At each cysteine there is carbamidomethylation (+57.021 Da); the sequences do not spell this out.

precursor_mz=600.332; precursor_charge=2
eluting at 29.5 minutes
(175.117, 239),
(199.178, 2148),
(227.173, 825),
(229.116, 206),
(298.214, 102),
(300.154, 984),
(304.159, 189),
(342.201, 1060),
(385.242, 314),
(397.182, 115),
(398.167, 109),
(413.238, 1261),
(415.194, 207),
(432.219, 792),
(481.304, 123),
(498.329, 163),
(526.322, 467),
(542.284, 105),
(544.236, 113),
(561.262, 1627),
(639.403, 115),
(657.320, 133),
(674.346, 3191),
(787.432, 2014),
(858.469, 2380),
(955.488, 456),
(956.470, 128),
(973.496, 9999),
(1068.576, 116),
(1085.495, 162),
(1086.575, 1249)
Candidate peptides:
1. IIDALLEQER	50%
2. ILDALLEQER	50%
Explained peaks for the leading candidate: 175.117 y1, 199.178 a2, 227.173 b2, 229.116 internal-ID, 298.214 internal-ALL, 300.154 internal-IDA, 304.159 y2, 342.201 b3, 385.242 a4, 413.238 b4, 415.194 y3-17, 432.219 y3, 498.329 a5, 526.322 b5, 544.236 y4-17, 561.262 y4, 639.403 b6, 657.320 y5-17, 674.346 y5, 787.432 y6, 858.469 y7, 955.488 y8-18, 956.470 y8-17, 973.496 y8, 1068.576 y9-18, 1086.575 y9

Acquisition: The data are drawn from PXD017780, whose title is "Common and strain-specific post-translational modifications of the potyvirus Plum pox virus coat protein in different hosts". Conditions of this sample: material: purified virions; extract: phosphopeptide enrichment (IMAC). Proteins were cut into peptides with trypsin. Mass spectrometer: TripleTOF 5600.